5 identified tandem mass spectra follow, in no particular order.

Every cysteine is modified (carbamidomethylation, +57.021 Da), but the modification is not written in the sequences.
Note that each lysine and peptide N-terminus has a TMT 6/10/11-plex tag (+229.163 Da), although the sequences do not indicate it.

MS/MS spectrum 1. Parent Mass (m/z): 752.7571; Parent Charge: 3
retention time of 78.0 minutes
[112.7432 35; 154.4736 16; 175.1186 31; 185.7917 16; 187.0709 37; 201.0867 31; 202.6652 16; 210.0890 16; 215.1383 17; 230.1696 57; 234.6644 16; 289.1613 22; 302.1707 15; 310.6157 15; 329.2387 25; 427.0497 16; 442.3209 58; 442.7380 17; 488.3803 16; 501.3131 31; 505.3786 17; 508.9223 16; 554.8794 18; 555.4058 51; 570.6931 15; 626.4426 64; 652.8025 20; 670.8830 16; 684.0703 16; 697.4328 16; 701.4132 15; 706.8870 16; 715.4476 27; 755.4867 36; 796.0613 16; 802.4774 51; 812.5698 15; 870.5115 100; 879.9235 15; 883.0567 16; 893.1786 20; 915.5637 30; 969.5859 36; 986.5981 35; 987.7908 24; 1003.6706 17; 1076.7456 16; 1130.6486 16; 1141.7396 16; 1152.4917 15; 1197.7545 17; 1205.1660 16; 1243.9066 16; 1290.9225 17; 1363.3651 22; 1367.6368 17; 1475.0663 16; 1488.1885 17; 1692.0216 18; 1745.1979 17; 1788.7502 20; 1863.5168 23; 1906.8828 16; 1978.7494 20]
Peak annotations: y1 (175.1186) | cleaved tag (230.1696) | y2 (289.1613) | internal LST (302.1707) | b1 (329.2387) | b2 (442.3209) | y4 (501.3131) | b3 (555.4058) | b4 (626.4426) | y6-H2O (697.4328) | y6 (715.4476) | b5 (755.4867) | y7 (802.4774) | b6 (870.5115) | y8 (915.5637) | b7 (969.5859) | y9 (986.5981)
Best candidate: VIIAEDVDGEALSTLVLNR - 0.99
Theoretical neutral mass: 2255.2576 Da
Explained intensity: 45%
Precursor neutral mass: 2255.249 Da
Order not shown by the fragments: D8-E10, T14-L15, V16-L17

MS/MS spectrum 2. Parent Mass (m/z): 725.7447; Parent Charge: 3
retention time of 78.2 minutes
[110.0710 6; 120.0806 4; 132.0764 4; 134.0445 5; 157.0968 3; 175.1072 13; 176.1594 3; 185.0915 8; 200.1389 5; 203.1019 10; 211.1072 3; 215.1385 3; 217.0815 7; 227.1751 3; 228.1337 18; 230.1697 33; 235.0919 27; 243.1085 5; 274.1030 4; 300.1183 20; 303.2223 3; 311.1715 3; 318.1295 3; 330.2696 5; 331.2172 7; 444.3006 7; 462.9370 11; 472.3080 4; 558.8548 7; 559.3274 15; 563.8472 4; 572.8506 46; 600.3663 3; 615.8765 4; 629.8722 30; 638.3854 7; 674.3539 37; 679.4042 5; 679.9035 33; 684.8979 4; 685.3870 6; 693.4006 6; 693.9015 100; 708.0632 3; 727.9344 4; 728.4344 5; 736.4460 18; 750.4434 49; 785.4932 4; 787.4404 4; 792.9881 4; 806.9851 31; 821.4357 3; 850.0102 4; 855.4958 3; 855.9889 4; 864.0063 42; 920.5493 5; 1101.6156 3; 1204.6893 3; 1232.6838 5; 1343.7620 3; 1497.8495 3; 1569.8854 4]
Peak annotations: y1 (134.0445) | internal TT-CO (175.1072) | internal TT-H2O (185.0915) | internal LN-CO (200.1389) | internal TT (203.1019) | internal LT (215.1385) | y2-H2O (217.0815) | internal IL (227.1751) | internal LN (228.1337) | cleaved tag (230.1697) | y2 (235.0919) | internal NQ (243.1085) | a1 (303.2223) | y3-H2O (318.1295) | b1 (331.2172) | b2 (444.3006) | internal KN (472.3080) | b3 (559.3274) | b6-H2O++ (563.8472) | b6++ (572.8506) | internal KNQ (600.3663) | b7++ (629.8722) | b4 (674.3539) | b8-H2O++ (684.8979) | b8-NH3++ (685.3870) | b8++ (693.9015) | b9++ (750.4434) | b5 (787.4404) | b10++ (806.9851) | b11-NH3++ (855.4958) | b11-NH3++ isotope (855.9889) | b11++ (864.0063) | b12++ (920.5493)
Best candidate: TIDDLKNQILNLTTD - 0.99
Theoretical neutral mass: 2174.2200 Da
Explained intensity: 73%
Precursor neutral mass: 2174.212 Da
Order not shown by the fragments: none

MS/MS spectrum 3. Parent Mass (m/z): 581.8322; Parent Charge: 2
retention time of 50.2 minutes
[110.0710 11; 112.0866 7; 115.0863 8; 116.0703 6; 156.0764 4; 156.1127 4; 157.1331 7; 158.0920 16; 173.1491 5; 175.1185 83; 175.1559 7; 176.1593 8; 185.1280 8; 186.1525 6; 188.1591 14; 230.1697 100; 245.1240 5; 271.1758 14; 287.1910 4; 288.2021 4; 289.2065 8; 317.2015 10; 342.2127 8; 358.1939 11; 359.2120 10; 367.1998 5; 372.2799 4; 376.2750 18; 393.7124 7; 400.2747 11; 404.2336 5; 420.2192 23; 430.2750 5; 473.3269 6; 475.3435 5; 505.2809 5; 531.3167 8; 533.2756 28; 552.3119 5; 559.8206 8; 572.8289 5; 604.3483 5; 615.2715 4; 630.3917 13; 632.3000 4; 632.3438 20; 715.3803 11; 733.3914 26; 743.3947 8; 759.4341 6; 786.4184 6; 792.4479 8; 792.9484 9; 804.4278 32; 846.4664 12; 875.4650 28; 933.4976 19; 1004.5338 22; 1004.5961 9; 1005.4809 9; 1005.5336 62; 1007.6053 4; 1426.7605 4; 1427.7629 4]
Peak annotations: immonium R-NH3 (112.0866) | internal AL-CO (157.1331) | y1-NH3 (158.0920) | y1 (175.1185) | internal AL (185.1280) | cleaved tag (230.1697) | y2-NH3 (271.1758) | y2 (288.2021) | a1 (289.2065) | b1 (317.2015) | y3-NH3 (342.2127) | b2 (404.2336) | y4 (430.2750) | a3 (505.2809) | b3 (533.2756) | p-H2O++ (572.8289) | a4 (604.3483) | y6 (630.3917) | b4 (632.3438) | b5-H2O (715.3803) | b5 (733.3914) | y7 (759.4341) | b6-H2O (786.4184) | b6 (804.4278) | y8 (846.4664) | b7 (875.4650)
Best candidate: SSEVTAALR - 0.99
Theoretical neutral mass: 1161.6556 Da
Explained intensity: 56%
Precursor neutral mass: 1161.650 Da
Order not shown by the fragments: none

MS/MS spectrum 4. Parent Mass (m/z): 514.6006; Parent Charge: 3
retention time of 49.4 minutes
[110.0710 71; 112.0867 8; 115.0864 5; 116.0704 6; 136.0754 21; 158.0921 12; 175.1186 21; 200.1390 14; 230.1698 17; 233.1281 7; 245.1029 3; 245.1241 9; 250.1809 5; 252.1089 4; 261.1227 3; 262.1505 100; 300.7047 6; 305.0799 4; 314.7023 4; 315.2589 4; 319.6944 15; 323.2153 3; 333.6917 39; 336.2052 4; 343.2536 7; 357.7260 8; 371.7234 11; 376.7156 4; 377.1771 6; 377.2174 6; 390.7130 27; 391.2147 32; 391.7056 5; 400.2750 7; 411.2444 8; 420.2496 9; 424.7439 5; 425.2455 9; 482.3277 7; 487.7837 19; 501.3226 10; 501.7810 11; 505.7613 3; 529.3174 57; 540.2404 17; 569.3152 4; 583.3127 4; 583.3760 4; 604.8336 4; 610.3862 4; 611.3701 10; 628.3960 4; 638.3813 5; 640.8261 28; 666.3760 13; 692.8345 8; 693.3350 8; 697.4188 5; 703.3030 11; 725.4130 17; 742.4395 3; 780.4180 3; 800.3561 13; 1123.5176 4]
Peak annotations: immonium R-NH3 (112.0867) | immonium Y (136.0754) | y1-NH3 (158.0921) | y1 (175.1186) | cleaved tag (230.1698) | internal PY-CO (233.1281) | y2-NH3 (245.1241) | b2++ (250.1809) | internal PY (261.1227) | y2 (262.1505) | b3++ (314.7023) | a1 (315.2589) | b1 (343.2536) | b4++ (371.7234) | y3 (377.1771) | b5-H2O++ (411.2444) | b5++ (420.2496) | b2-NH3 (482.3277) | b6++ (501.7810) | y4 (540.2404) | b7++ (583.3127) | b3-H2O (610.3862) | b3-NH3 (611.3701) | b3 (628.3960) | b8++ (640.8261) | y5 (703.3030) | b4-NH3 (725.4130) | b4 (742.4395) | y6 (800.3561)
Best candidate: LRENPYYDSR - 0.99
Theoretical neutral mass: 1540.7837 Da
Explained intensity: 47%
Precursor neutral mass: 1540.780 Da
Order not shown by the fragments: none

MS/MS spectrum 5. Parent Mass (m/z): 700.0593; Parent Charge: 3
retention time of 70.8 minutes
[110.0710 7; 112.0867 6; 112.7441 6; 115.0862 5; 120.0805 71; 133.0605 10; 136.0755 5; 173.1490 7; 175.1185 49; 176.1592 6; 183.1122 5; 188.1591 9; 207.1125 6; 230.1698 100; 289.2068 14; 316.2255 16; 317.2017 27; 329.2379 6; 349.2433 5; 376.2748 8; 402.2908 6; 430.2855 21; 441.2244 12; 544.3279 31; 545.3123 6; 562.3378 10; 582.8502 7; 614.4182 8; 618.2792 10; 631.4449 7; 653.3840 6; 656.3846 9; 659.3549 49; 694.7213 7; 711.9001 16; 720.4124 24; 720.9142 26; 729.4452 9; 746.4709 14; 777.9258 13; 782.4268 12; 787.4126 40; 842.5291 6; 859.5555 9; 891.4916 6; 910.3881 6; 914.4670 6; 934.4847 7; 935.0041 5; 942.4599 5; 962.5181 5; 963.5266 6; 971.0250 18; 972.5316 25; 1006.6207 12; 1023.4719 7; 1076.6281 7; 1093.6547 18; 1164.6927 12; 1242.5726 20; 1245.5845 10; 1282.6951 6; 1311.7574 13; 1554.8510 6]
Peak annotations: immonium R-NH3 (112.0867) | immonium F (120.0805) | y1 (175.1185) | cleaved tag (230.1698) | a1 (289.2068) | y3++ (316.2255) | b1 (317.2017) | a2 (402.2908) | b2 (430.2855) | b3 (544.3279) | y8++ (582.8502) | y3-NH3 (614.4182) | y3 (631.4449) | y9++ (656.3846) | b4 (659.3549) | y10-NH3++ (711.9001) | y10++ (720.4124) | y10++ isotope (720.9142) | y4-NH3 (729.4452) | y4 (746.4709) | y11++ (777.9258) | b5 (787.4126) | y5-NH3 (842.5291) | y5 (859.5555) | y13++ (891.4916) | b6 (934.4847) | y6 (1006.6207) | y7-NH3 (1076.6281) | y7 (1093.6547) | y8 (1164.6927) | y9 (1311.7574) | y11 (1554.8510)
Best candidate: SLNN(deam)QFASFIDKVR - 0.95
Theoretical neutral mass: 2097.1624 Da
Explained intensity: 71%
Precursor neutral mass: 2097.156 Da
Order not shown by the fragments: K12-V13

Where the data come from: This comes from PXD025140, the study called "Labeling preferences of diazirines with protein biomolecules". The sample comes from Homo sapiens. Probe-treated SK-N-SH cells UV-irradiated, lysed, biotin-tagged, streptavidin-enriched, on-bead trypsin digestion, TMT labelling, fractionation; nanoLC C18 (PepMap, 120 min gradient), Orbitrap Fusion HCD data-dependent MS/MS. Proteins were cut into peptides with trypsin. How were the spectra acquired? On Orbitrap Fusion, using HCD.